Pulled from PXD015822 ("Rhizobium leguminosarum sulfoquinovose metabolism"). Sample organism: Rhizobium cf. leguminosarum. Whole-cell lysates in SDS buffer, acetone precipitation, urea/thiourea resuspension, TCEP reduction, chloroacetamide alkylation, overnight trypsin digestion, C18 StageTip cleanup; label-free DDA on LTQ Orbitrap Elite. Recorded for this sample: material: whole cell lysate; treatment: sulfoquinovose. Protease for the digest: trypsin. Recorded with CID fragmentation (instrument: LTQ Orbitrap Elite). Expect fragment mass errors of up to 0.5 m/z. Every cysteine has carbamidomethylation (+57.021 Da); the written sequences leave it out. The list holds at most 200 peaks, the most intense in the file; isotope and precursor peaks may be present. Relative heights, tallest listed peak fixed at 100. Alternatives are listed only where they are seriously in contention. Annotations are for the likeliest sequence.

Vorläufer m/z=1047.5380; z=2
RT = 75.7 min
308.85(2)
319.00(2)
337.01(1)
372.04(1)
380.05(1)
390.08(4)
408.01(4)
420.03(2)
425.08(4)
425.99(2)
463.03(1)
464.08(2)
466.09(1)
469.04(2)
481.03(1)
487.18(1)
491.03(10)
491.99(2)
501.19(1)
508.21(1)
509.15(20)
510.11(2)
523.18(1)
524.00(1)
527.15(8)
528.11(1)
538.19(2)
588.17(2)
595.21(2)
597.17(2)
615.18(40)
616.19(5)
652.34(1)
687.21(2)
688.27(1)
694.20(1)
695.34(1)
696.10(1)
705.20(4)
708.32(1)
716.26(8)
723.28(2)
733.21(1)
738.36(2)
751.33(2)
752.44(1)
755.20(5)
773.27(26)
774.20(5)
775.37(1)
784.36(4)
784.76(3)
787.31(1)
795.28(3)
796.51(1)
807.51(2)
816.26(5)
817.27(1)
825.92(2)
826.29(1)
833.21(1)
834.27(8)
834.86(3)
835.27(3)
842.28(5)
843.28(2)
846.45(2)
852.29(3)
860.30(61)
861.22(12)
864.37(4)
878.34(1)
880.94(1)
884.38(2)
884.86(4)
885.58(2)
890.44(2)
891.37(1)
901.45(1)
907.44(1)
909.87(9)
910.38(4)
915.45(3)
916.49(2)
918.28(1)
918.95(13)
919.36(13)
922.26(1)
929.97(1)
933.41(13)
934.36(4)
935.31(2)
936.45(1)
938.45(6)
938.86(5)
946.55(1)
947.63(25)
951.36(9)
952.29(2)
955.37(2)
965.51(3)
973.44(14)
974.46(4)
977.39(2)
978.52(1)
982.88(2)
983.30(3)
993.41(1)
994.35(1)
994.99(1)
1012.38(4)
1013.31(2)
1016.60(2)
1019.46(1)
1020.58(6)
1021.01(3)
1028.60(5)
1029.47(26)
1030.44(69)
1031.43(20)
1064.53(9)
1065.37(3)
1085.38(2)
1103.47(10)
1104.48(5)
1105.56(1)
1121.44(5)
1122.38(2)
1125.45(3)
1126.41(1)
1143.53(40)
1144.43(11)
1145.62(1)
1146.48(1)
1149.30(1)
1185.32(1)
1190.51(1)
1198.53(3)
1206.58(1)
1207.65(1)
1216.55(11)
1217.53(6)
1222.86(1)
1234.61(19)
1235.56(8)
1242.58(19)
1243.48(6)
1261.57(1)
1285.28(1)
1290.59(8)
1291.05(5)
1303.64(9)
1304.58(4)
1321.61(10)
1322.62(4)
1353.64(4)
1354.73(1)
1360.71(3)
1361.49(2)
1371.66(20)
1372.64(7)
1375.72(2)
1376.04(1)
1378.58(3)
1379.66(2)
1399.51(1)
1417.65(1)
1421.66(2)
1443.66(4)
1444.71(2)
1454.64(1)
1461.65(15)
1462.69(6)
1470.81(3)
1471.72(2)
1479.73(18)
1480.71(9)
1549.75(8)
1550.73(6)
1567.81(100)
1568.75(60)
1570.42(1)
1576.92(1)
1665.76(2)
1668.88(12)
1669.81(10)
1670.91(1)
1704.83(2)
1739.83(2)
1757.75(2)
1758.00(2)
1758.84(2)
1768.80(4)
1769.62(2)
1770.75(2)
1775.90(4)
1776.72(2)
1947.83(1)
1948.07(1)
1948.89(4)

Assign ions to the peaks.
390.08 [y4+]; 615.18 [y6+ +PQ]; 716.26 [y7+ +T]; 773.27 [y8+ +G]; 860.30 [y9+ +S]; 973.44 [y10+ +L]; 1030.44 [y11+ +G]; 1143.53 [y12+ +L]; 1242.58 [y13+ +V]; 1371.66 [y14+ +E]; 1470.81 [y15+ +V]; 1567.81 [y16+ +P]; 784.36 [y16++]; 1668.88 [y17+ +T]; 834.86 [y17++]; 918.95 [y19++ +PA]; 947.63 [y20++ +G]; 527.15 [b6+]; 723.28 [b8+ +PV]; 852.29 [b9+ +E]; 951.36 [b10+ +V]; 1064.53 [b11+ +L]; 1121.44 [b12+ +G]; 1234.61 [b13+ +L]; 1321.61 [b14+ +S]; 1378.58 [b15+ +G]; 1479.73 [b16+ +T]; 1704.83 [b18+ +PQ]; 1775.90 [b19+ +A]; 597.17 [y6-H2O+]; 842.28 [y9-H2O+]; 955.37 [y10-H2O+]; 1012.38 [y11-H2O+]; 1125.45 [y12-H2O+]; 1353.64 [y14-H2O+]; 1549.75 [y16-H2O+]; 509.15 [b6-H2O+]; 834.27 [b9-H2O+]; 933.41 [b10-H2O+]; 1103.47 [b12-H2O+]; 1216.55 [b13-H2O+]; 1303.64 [b14-H2O+]; 1360.71 [b15-H2O+]; 1461.65 [b16-H2O+]; 1757.75 [b19-H2O+]; 528.11 [b6+ iso1]; 616.19 [y6+ iso1]; 774.20 [y8+ iso1]; 861.22 [y9+ iso1]; 952.29 [b10+ iso1]; 974.46 [y10+ iso1]; 1013.31 [y11-H2O+ iso1]; 1031.43 [y11+ iso1]; 1065.37 [b11+ iso1]; 1104.48 [b12-H2O+ iso1]; 1122.38 [b12+ iso1]; 1126.41 [y12-H2O+ iso1]; 1144.43 [y12+ iso1]; 1217.53 [b13-H2O+ iso1]; 1235.56 [b13+ iso1]; 1243.48 [y13+ iso1]; 1304.58 [b14-H2O+ iso1]; 1322.62 [b14+ iso1]; 1354.73 [y14-H2O+ iso1]; 1372.64 [y14+ iso1]; 1379.66 [b15+ iso1]; 1462.69 [b16-H2O+ iso1]; 1471.72 [y15+ iso1]; 1480.71 [b16+ iso1]; 1568.75 [y16+ iso1]; 1669.81 [y17+ iso1]; 1776.72 [b19+ iso1]

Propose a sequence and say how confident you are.
EAGPATPVEVLGLSGTPQAGDK [99%]

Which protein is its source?
Translation initiation factor IF-2 (infB, A0AAE2SYS8, Rhizobium leguminosarum), residues 647 to 668; it is shared, with other genes numbering 1.

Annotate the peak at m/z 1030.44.
The ion y11+ gives the peak at m/z 1030.44; it corresponds to the last 11 residues (GLSGTPQAGDK), charge 1+.

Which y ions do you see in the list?
y4, y6, y7, y8, y9, y10, y11, y12, y13, y14, y15, y16, y17, y19 and y20.